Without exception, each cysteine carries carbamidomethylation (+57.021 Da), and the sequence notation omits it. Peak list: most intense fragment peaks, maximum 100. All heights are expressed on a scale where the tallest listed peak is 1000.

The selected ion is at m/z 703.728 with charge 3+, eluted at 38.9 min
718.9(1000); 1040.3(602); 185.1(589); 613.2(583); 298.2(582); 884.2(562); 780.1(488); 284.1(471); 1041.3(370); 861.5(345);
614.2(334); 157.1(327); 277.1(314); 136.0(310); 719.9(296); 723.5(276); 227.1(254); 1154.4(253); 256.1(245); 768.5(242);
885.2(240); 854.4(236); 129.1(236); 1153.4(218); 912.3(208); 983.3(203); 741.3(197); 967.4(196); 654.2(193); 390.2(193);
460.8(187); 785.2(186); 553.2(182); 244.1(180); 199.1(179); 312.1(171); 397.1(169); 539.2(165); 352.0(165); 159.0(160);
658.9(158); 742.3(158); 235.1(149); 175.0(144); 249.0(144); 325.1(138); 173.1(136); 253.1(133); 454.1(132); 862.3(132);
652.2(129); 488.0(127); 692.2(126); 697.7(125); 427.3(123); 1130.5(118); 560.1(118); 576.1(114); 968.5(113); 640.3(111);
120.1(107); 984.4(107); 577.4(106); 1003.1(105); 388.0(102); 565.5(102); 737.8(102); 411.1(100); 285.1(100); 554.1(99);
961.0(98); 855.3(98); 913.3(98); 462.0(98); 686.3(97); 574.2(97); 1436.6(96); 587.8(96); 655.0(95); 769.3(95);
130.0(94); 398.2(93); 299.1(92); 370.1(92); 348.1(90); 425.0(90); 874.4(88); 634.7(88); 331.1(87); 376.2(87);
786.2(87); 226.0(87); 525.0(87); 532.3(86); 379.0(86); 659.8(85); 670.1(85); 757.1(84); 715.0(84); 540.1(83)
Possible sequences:
1) IALLYVPWLGVVMDNIHR, 99%
Mods: none; Chemical formula: C100H157N25O23S; Calculated mass: 2108.1605 Da; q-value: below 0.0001; Protein match: Zizimin, isoform K (Ziz, M9PCG3); Position in protein: 1321-1338; Organism: Drosophila melanogaster; Neutral mass: 2108.162 Da
Peak annotations:
Y immonium	136.0
a2 or y1-H2O	157.1
W immonium	159.0
y1	175.0
b2	185.1
b3	298.2
y2	312.1
b4	411.1
y3	425.0
y4	539.2
b5	574.2
y10²⁺	577.4
b11²⁺	613.2
y5	654.2
y5 isotope	655.0
p-H2O³⁺	697.7
y12²⁺	718.9
y13²⁺	768.5
y6	785.2
y6 isotope	786.2
y7	884.2
y7 isotope	885.2
y8	983.3
y8 isotope	984.4
y9	1040.3
y9 isotope	1041.3
y10	1153.4
y12	1436.6

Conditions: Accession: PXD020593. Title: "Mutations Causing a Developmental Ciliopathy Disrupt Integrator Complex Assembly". Species in the dataset: Drosophila melanogaster and Homo sapiens. Recorded for this sample: strain: S2. Cleavage enzyme: trypsin. The instrument was Orbitrap Fusion. Fragment masses are of low resolution, good to about 0.5 m/z.